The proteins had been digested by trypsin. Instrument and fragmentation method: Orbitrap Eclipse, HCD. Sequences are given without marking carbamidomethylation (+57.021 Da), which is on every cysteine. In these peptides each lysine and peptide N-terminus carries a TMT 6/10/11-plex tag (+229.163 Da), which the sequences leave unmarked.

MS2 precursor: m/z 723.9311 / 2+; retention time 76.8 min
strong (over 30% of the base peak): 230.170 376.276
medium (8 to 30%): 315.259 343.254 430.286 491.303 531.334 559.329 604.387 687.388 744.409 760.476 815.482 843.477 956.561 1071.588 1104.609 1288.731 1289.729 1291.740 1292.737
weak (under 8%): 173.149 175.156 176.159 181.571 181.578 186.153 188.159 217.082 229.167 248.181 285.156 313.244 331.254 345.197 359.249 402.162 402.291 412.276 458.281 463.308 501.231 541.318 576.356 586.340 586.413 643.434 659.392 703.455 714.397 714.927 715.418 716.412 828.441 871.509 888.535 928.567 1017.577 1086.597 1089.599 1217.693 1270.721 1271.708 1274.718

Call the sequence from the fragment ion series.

The precursor has m/z 723.9311 and charge 2+, which gives a neutral mass of 1445.848 Da.

y series | from C-terminus | start H2O + H+ (19.018):
y1 376.276: +357.258 = K(+229.16)
y2 491.303: +115.027 = D
y3 604.387: +113.084 = L/I
y4 703.455: +99.068 = V
y5 760.476: +57.021 = G
y6 888.535: +128.059 = Q
y7 1017.577: +129.042 = E
y8 1104.609: +87.032 = S
Delta (MH+ - last y): 342.25 = L/I with the terminal +229.16

b ladder, starting at 1.007 for a proton, read from the N-terminus:
b1 343.254: +342.247 = L/I with the terminal +229.16
b2 430.286: +87.032 = S
b3 559.329: +129.043 = E
b4 687.388: +128.059 = Q
b5 744.409: +57.021 = G
b6 843.477: +99.068 = V
b7 956.561: +113.084 = L/I
b8 1071.588: +115.027 = D
From the last b ion up to MH+ less water: 357.26 = K(+229.16)

So the match is LSEQGVLDK, and its mass works out to 1445.850 Da. The steps do not tell L from I, so the letters chosen there are not shown by the ladders.

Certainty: 0.99
What each peak is:
int(SE): 217.082
whole tag: 230.170
int(QGV): 285.156
a1: 315.259
b1: 343.254
y1-NH3: 359.249
y1: 376.276
int(SEQG): 402.162
a2: 402.291
b2-H2O: 412.276
b2: 430.286
y2: 491.303
a3: 531.334
b3-H2O: 541.318
b3: 559.329
y3: 604.387
a4: 659.392
b4: 687.388
y4: 703.455
p-H2O²⁺: 714.927
p-NH3²⁺: 715.418
a5: 716.412
b5: 744.409
y5: 760.476
a6: 815.482
b6: 843.477
y6-NH3: 871.509
y6: 888.535
a7: 928.567
b7: 956.561
y7: 1017.577
b8: 1071.588
y8-H2O: 1086.597
y8: 1104.609
Another precursor seems to contribute: DLQQNSEVDRLGPLK, 3+, precursor 724.08. Ions: b2 458.281, b3 586.340, y3 586.413, y4 643.434, b4 714.397, b5 828.441